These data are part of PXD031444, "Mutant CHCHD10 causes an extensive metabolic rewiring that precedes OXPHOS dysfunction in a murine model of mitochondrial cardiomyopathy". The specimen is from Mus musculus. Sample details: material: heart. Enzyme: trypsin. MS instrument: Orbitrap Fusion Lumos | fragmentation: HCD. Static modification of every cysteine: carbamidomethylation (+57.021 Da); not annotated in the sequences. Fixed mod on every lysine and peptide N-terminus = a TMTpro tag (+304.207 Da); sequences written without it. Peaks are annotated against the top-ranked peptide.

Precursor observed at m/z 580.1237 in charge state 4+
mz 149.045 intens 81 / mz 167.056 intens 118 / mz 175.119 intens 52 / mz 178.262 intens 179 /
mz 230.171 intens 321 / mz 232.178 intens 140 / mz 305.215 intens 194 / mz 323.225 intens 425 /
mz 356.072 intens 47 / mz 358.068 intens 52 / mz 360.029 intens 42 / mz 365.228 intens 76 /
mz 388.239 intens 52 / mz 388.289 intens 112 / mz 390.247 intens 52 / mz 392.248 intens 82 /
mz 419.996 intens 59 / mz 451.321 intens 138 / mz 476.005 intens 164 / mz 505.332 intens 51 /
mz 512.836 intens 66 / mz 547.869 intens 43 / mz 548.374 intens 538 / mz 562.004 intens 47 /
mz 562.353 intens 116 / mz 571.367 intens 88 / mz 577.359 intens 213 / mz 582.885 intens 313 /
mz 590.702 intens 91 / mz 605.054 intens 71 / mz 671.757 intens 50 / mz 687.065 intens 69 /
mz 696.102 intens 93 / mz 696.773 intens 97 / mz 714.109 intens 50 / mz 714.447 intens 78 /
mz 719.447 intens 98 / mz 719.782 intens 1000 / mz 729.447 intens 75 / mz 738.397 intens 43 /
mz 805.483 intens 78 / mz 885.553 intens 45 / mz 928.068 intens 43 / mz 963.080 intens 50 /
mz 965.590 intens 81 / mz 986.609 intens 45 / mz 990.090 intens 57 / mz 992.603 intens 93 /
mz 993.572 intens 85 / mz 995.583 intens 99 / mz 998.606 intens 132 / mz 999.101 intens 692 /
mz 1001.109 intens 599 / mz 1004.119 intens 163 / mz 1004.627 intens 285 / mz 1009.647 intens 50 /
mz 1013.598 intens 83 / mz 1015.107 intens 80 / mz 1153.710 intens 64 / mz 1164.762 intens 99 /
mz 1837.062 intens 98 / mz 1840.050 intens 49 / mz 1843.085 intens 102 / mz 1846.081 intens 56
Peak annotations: 451.321 -> y1; 548.374 -> y2; 1164.762 -> y5; 582.885 -> y5++; 605.054 -> y8+++; 392.248 -> b1; 505.332 -> b2; 512.836 -> b4++; 1153.710 -> b5; 577.359 -> b5++; 885.553 -> b8++; 590.702 -> b8+++; 305.215 -> intact tag
Sequence: SLSKEPSKPK
Conf.: 99%
Molecular formula: C80[13C]28H185N17[15N]8O28
Calculated monoisotopic mass: 2316.4523 Da
Precursor mass error: +5.8 ppm
Explained intensity: 22%
Bond coverage: 6 of 9
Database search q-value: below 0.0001
Protein: Neurofilament heavy polypeptide (Nefh, P19246)
Position in protein: 1050-1059
Protein's organism: Mus musculus
Neutral mass: 2316.466 Da
Residues whose order the peaks leave open: S3-K4, P6-K8